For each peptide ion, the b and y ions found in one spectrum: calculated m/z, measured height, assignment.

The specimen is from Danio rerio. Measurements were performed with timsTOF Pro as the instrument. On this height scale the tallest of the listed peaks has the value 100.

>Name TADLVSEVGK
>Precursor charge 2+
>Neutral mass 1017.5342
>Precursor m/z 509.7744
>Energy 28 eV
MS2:
> 204.134   11 y2
> 288.119   64 b3
> 303.203   32 y3
> 401.203   41 b4
> 432.245   35 y4
> 500.271   71 b5
> 519.277   81 y5
> 618.346   100 y6
> 731.430   55 y7
> 846.457   92 y8
> 872.436   7 b9
> 917.494   16 y9
$$$$

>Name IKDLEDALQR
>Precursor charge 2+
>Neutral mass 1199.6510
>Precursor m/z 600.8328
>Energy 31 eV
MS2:
> 242.186   48 b2
> 303.178   59 y2
> 357.213   79 b3
> 416.262   25 y3
> 470.297   25 b4
> 487.299   100 y4
> 599.340   58 b5
> 602.326   86 y5
> 714.367   43 b6
> 731.368   61 y6
> 785.404   24 b7
> 844.452   53 y7
> 898.488   24 b8
> 959.479   59 y8
> 1026.547   9 b9
> 1087.574   22 y9
$$$$

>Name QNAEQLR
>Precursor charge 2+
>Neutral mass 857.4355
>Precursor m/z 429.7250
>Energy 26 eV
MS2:
> 288.203   20 y2
> 314.146   7 b3
> 416.262   57 y3
> 443.188   11 b4
> 545.304   44 y4
> 616.341   100 y5
> 684.331   4 b6
> 730.384   34 y6
$$$$

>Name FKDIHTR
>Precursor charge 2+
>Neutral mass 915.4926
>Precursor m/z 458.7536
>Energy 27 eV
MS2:
> 276.167   15 y2
> 276.171   29 b2
> 391.198   46 b3
> 413.226   6 y3
> 504.282   14 b4
> 526.310   82 y4
> 641.337   100 y5
> 641.341   79 b5
> 769.432   28 y6
$$$$

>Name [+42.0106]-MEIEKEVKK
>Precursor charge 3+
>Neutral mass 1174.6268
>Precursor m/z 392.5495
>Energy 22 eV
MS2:
> 275.208   42 y2
> 303.101   11 b2
> 316.211   36 y5^2
> 374.276   36 y3
> 380.732   32 y6^2
> 437.274   37 y7^2
> 501.795   100 y8^2
> 503.319   11 y4
> 631.414   24 y5
> 760.456   42 y6
> 873.540   19 y7
$$$$

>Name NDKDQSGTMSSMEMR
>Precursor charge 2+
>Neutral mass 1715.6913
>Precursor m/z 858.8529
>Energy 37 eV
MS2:
> 306.159   65 y2
> 358.172   96 b3
> 473.199   85 b4
> 601.258   81 b5
> 653.275   83 y5
> 688.290   17 b6
> 740.307   39 y6
> 846.359   67 b8
> 871.347   19 y7
> 977.399   17 b9
> 1116.448   100 y10
$$$$

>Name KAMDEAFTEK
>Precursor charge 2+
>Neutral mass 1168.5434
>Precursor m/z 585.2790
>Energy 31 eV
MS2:
> 276.155   42 y2
> 331.180   47 b3
> 377.203   78 y3
> 446.207   15 b4
> 524.271   95 y4
> 575.249   14 b5
> 595.309   76 y5
> 646.286   85 b6
> 724.351   100 y6
> 793.355   50 b7
> 839.378   91 y7
> 894.403   43 b8
> 970.419   86 y8
> 1023.445   46 b9
> 1041.456   53 y9
$$$$